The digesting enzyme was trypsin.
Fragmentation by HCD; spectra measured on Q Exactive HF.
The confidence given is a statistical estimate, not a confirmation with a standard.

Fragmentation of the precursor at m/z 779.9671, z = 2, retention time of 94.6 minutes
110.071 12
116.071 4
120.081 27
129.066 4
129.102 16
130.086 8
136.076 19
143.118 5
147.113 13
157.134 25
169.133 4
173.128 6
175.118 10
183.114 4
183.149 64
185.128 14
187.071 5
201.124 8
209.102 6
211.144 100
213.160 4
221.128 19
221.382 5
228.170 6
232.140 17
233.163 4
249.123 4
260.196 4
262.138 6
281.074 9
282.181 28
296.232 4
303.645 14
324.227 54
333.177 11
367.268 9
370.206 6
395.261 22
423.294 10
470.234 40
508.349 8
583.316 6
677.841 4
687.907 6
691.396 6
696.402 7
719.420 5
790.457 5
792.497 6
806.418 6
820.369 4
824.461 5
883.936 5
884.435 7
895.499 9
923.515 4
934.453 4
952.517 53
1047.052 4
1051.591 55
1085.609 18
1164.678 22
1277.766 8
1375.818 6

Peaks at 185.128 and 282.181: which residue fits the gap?
The gap amounts to 97.053; the matching residue is proline (P) at residue mass 97.053.

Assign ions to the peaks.
147.113 y1 +K, 262.138 y2 +D, 333.177 y3 +A, 470.234 y4 +H, 583.316 y5 +I, 696.402 y6 +L, 824.461 y7 +Q, 895.499 y8 +A, 952.517 y9 +G, 1051.591 y10 +V, 1164.678 y11 +I, 1277.766 y12 +L, 687.907 y13^2 +P, 185.128 b2 +AL, 282.181 b3 +P, 395.261 b4 +L, 508.349 b5 +I, 129.102 y1-H2O, 130.086 y1-NH3, 157.134 a2, 367.268 a4, 324.227 internal-LPL, 370.206 internal-GAQL, 423.294 internal-PLIV, 110.071 imm. H

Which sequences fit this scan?
ALPLIVGAQLIHADK - confident, 99%

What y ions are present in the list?
y1, y2, y3, y4, y5, y6, y7, y8, y9, y10, y11, y12 and y13.

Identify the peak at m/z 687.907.
The peak at m/z 687.907 comes from y13^2, that is, the last 13 residues (PLIVGAQLIHADK), charge 2+.

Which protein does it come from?
Heterochromatin protein 1-binding protein 3 (HP1BP3, Q5SSJ5, Homo sapiens), residues 15 to 29.

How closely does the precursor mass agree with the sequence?
The calculated m/z is 779.9694, so the error is -3.0 ppm.